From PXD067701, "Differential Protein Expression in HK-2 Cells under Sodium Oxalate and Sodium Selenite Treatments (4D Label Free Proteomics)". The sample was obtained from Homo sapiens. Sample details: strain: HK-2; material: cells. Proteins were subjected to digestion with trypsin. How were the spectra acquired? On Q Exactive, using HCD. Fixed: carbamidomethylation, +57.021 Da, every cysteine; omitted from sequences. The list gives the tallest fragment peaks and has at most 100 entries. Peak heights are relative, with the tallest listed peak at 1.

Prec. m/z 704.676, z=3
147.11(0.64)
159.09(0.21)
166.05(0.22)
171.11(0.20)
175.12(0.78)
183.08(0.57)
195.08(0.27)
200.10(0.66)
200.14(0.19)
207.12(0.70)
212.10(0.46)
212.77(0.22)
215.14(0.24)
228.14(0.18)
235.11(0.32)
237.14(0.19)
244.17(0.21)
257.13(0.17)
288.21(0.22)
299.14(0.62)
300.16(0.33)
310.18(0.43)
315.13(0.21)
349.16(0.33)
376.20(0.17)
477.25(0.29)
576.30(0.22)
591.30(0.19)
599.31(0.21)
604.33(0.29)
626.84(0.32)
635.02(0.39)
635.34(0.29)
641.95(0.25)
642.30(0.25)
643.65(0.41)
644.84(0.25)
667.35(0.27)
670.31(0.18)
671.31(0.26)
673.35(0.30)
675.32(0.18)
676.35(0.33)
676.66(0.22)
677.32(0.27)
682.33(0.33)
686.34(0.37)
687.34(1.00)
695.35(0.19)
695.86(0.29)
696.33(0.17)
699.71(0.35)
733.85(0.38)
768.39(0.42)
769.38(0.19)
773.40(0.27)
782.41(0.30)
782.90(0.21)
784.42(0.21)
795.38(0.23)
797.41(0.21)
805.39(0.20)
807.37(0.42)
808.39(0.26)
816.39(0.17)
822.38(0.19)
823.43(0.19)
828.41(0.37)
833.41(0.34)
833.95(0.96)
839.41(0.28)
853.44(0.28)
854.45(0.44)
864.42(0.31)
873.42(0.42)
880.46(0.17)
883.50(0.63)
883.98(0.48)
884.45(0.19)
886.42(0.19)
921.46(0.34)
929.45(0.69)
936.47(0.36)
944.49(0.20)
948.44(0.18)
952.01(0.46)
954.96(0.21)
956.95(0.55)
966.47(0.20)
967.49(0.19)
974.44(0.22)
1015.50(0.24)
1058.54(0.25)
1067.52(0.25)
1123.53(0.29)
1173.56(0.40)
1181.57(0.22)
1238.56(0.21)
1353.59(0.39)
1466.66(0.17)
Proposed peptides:
- AQGELFLDDGHTFNYQTR (confidence 99%)
Mods: none
Formula: C93H134N26O31
Cleavages seen: 10 of 17
From protein: Neutral alpha-glucosidase AB (GANAB, Q14697)
Location: 840-857
Species: Homo sapiens
Specificity: one end was not made by the enzyme
Identified fragments:
- y1, 175.12
- b2-NH3, 183.08
- b2, 200.10
- b3, 257.13
- y12++, 733.85
- y13++, 807.37
- y6, 828.41
- y7, 929.45
- y16-NH3++, 948.44
- y16++, 956.95
- y9, 1123.53
- y10, 1238.56
- y11, 1353.59
- y12, 1466.66